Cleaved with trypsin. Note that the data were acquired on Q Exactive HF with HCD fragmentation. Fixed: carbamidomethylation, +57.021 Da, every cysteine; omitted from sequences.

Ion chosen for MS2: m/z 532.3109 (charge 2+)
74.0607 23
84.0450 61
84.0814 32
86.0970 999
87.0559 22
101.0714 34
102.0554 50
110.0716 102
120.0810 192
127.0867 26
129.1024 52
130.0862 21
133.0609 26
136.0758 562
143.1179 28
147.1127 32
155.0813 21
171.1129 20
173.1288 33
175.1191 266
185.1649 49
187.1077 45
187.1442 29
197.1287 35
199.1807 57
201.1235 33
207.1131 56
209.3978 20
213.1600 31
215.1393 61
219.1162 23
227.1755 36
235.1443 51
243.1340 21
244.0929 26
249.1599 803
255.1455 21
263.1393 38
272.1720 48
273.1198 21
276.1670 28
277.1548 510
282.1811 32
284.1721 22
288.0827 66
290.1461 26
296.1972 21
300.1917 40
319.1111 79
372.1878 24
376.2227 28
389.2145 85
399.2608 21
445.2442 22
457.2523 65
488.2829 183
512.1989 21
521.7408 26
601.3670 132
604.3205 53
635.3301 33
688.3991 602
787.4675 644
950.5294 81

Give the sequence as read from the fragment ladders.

The 2+ precursor at m/z 532.3109 corresponds to a neutral mass of 1062.607 Da.

y ladder from the C-terminus, baseline water + proton = 19.018:
y1 175.1191: +156.1013 = R
y2 290.1461: +115.0270 = D
y3 389.2145: +99.0684 = V
y4 488.2829: +99.0684 = V
y5 601.3670: +113.0841 = L/I
y6 688.3991: +87.0321 = S
y7 787.4675: +99.0684 = V
y8 950.5294: +163.0619 = Y
From the final y ion to the full peptide (MH+): 113.09 = L/I

b series from the N-terminal end, starting value H+ (1.007):
b2 277.1548: +276.1475 = a gap (could be L/I + Y, in either order)
b3 376.2227: +99.0679 = V

The assignment is LYVSLVVDR, and calculation gives its mass as 1062.607 Da. The ladders do not distinguish L from I.

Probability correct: 0.99
Fragment annotation:
- 86.0970: immonium L/I
- 136.0758: immonium Y
- 173.1288: SL-CO internal
- 175.1191: y1
- 185.1649: LV-CO internal
- 187.1077: VS internal
- 201.1235: SL internal
- 213.1600: LV internal
- 235.1443: YV-CO internal
- 249.1599: a2
- 263.1393: YV internal
- 273.1198: y2-NH3
- 277.1548: b2
- 282.1811: VSL-H2O internal
- 290.1461: y2
- 300.1917: VSL internal
- 372.1878: y3-NH3
- 376.2227: b3
- 389.2145: y3
- 399.2608: VSLV internal
- 445.2442: b4-H2O
- 488.2829: y4
- 601.3670: y5
- 688.3991: y6
- 787.4675: y7
- 950.5294: y8